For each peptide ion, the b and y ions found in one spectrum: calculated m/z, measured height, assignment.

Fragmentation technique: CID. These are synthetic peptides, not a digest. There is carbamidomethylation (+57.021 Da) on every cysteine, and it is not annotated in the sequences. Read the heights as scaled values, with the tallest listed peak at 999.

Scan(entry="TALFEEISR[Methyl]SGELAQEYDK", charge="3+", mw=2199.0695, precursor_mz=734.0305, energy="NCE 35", mz=[262.14, 277.63, 286.18, 377.17, 425.20, 433.24, 498.24, 526.75, 531.28, 554.25, 562.29, 570.26, 574.80, 603.31, 655.32, 667.83, 682.30, 691.33, 698.84, 724.38, 753.34, 755.38, 759.89, 804.41, 819.90, 823.92, 866.43, 884.42, 888.44, 891.45, 957.96, 969.98, 995.47, 1014.50, 1027.49, 1050.02, 1052.49, 1061.56, 1139.52, 1148.59, 1205.62, 1334.66, 1447.74, 1518.78], I=[110, 30, 80, 10, 150, 170, 50, 50, 410, 280, 110, 70, 160, 120, 290, 779, 629, 150, 220, 869, 999, 240, 599, 140, 290, 230, 519, 470, 430, 90, 999, 380, 180, 999, 460, 40, 210, 310, 549, 50, 60, 120, 40, 40], label=["y2", "y4++", "b3", "y6++", "y3", "b4", "y8++", "y9++", "b9++", "y4", "b5", "y10++", "b10++", "b11++", "y11++", "b12++", "y5", "b6", "y12++", "b13++", "y6", "y13++", "b14++", "b7", "y14++", "b15++", "y7", "y15++", "b16++", "b8", "y16++", "b17++", "y8", "y17++", "b18++", "y18++", "y9", "b9", "y10", "b10", "b11", "b12", "b13", "b14"])

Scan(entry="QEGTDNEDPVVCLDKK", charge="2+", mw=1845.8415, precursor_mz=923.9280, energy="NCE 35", mz=[275.21, 503.32, 645.25, 658.83, 663.35, 762.42, 795.38, 850.88, 859.90, 861.49, 889.32, 958.54, 1073.57, 1184.51, 1316.65, 1572.65], I=[77, 26, 26, 307, 154, 77, 179, 51, 128, 26, 230, 999, 102, 51, 154, 77], label=["y2", "y4", "b6", "y11++", "y5", "y6", "y14++", "b15++", "y15++", "y7", "b8", "y8", "y9", "b11", "y11", "b14"])

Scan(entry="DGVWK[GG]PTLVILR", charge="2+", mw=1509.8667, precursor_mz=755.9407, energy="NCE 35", mz=[272.12, 288.20, 401.29, 458.20, 500.36, 527.34, 612.34, 613.44, 620.38, 669.92, 698.43, 700.34, 714.49, 811.54, 1011.53, 1053.68, 1110.59, 1223.68, 1239.76, 1336.76], I=[30, 10, 50, 70, 50, 90, 10, 10, 440, 50, 240, 400, 20, 999, 20, 170, 30, 20, 50, 10], label=["b3", "y2", "y3", "b4", "y4", "y8++", "b10++", "y5", "y9++", "y10++", "y11++", "b5", "y6", "y7", "b8", "y8", "b9", "b10", "y9", "b11"])